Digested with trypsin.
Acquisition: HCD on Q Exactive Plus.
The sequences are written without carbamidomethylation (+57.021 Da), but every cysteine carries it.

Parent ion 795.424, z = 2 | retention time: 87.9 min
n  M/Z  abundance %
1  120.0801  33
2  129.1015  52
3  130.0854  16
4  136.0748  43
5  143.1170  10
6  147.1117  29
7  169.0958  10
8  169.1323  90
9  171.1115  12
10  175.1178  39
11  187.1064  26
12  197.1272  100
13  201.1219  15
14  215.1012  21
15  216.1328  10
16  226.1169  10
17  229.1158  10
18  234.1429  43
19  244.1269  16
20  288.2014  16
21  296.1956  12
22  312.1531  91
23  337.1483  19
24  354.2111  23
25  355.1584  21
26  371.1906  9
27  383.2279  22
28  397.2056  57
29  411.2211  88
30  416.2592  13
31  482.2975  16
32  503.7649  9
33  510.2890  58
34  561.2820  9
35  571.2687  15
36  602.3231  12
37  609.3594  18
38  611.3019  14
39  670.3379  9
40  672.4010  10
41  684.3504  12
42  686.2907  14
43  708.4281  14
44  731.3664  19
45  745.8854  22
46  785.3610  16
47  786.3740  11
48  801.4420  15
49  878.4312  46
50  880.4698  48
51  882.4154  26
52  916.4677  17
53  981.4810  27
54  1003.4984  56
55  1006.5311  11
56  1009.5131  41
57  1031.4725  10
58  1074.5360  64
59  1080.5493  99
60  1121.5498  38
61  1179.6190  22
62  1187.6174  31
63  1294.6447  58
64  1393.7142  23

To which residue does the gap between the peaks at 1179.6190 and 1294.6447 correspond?
Gap of 115.0257 observed, consistent with residue mass 115.0269 for aspartate (D).

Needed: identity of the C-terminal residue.
K, lysine.

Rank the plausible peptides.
{"VPVDVAEGDVVIYSK": "high"}

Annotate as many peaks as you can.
[(129.10, "y1-18"), (130.09, "y1-17"), (136.07, "imm Y"), (143.12, "internal-VA-28"), (147.11, "y1"), (169.13, "a2"), (171.11, "internal-VA"), (187.11, "internal-VD-28"), (197.13, "b2"), (215.10, "internal-VD"), (216.13, "y2-18"), (234.14, "y2"), (296.20, "b3"), (312.15, "internal-PVD"), (371.19, "internal-GDVV"), (383.23, "a4"), (397.21, "y3"), (411.22, "b4"), (482.30, "a5"), (510.29, "b5"), (609.36, "y5"), (611.30, "internal-PVDVAE"), (708.43, "y6"), (745.89, "y14^2"), (880.47, "y8"), (882.42, "b9"), (981.48, "b10"), (1009.51, "y9"), (1080.55, "b11"), (1179.62, "y11"), (1294.64, "y12"), (1393.71, "y13")]